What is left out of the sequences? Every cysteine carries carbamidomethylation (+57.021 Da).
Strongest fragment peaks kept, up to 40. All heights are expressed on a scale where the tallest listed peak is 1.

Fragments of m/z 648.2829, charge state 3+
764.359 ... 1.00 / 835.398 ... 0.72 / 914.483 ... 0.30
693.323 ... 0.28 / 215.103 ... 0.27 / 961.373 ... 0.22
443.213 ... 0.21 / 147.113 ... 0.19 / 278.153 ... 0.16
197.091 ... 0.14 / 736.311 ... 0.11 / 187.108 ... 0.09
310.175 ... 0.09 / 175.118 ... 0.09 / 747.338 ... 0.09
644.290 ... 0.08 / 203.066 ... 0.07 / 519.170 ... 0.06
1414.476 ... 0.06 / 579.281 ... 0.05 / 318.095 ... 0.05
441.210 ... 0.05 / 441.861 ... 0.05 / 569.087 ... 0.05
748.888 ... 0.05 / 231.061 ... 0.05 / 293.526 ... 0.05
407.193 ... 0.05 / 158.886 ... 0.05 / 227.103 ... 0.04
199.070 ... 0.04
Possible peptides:
  [Delta:H(2)C(2)]-TSIDNSSDDFAANTAEMK | probable, 90%
Mods: an acetaldehyde adduct on the N-terminus
Theoretical neutral mass: 1941.8262 Da
Precursor error: +0.3 ppm
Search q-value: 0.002
From protein: Probable methylcrotonoyl-CoA carboxylase beta chain, mitochondrial (mccc-2, P34385)
Position in protein: 78-95
Protein's organism: Caenorhabditis elegans
Order not shown by the fragments: T1-S2, I3-D4, N5-S6, S7-D9, T14-A15
Fragment annotation: y1 (147.113), a2 (187.108), b2-H2O (197.091), SD internal (203.066), b2 (215.103), DD internal (231.061), y2 (278.153), b3-H2O (310.175), SDD internal (318.095), y3 (407.193), b4 (443.213), y5 (579.281), b6 (644.290), y6 (693.323), y7-NH3 (747.338), y7 (764.359), y8 (835.398), b9 (961.373)

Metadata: The sample was prepared from Caenorhabditis elegans. Experimental condition: material: whole worm lysate, RNA bait pulldown; time: gravid adult; medium: NGM plates with E. coli HB101. The enzyme used for digestion was trypsin. The mass spectrometer was Q Exactive. Fragments with a clear isotope pattern were recalculated as singly charged ions.